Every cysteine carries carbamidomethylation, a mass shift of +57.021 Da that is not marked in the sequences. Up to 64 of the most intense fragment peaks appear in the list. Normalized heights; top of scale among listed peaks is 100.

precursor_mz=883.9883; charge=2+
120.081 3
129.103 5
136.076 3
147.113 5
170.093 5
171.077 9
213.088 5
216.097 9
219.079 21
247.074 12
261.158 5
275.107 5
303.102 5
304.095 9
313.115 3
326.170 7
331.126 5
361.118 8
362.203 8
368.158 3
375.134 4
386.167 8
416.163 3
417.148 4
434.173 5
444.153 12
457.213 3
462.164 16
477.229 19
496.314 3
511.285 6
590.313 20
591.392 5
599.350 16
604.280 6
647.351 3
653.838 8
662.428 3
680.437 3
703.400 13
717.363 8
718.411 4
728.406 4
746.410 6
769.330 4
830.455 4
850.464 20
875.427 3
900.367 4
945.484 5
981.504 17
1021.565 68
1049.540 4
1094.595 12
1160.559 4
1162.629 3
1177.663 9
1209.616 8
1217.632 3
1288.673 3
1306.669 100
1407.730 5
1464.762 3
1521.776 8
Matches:
1) LFTDLGVPPLDPVIDR: 0.90
Molecular formula: C82H131N19O24
Monoisotopic mass: 1765.9614 Da
Precursor mass error: +0.3 ppm
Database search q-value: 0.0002
Neutral mass: 1765.962 Da
What each peak is:
120.081 3 immonium F
129.103 5 ?
136.076 3 ?
147.113 5 ?
170.093 5 ?
171.077 9 ?
213.088 5 ?
216.097 9 ?
219.079 21 ?
247.074 12 ?
261.158 5 b2
275.107 5 ?
303.102 5 ?
304.095 9 ?
313.115 3 ?
326.170 7 int(PLD)
331.126 5 ?
361.118 8 ?
362.203 8 b3
368.158 3 ?
375.134 4 ?
386.167 8 ?
416.163 3 ?
417.148 4 ?
434.173 5 ?
444.153 12 ?
457.213 3 ?
462.164 16 ?
477.229 19 b4
496.314 3 ?
511.285 6 y9++
590.313 20 b5
591.392 5 ?
599.350 16 y5
604.280 6 ?
647.351 3 b6
653.838 8 ?
662.428 3 ?
680.437 3 ?
703.400 13 y13++
717.363 8 ?
718.411 4 a7
728.406 4 b7-H2O
746.410 6 b7
769.330 4 ?
830.455 4 ?
850.464 20 ?
875.427 3 ?
900.367 4 ?
945.484 5 ?
981.504 17 ?
1021.565 68 y9
1049.540 4 ?
1094.595 12 ?
1160.559 4 ?
1162.629 3 ?
1177.663 9 y11
1209.616 8 ?
1217.632 3 ?
1288.673 3 ?
1306.669 100 ?
1407.730 5 ?
1464.762 3 ?
1521.776 8 ?
Likely co-fragmented peptide: DMGGTPDLMFIIDTNK (2+), giving y1 at 147.113, b2 at 247.074, b3 at 304.095, b4 at 361.118, b5 at 462.164, y7 at 850.464, y8 at 981.504, y9 at 1094.595, y10 at 1209.616, y11 at 1306.669

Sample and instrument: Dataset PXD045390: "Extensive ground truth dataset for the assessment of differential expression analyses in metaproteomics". Cleaved with trypsin. Acquired on Orbitrap Exploris 480 with HCD.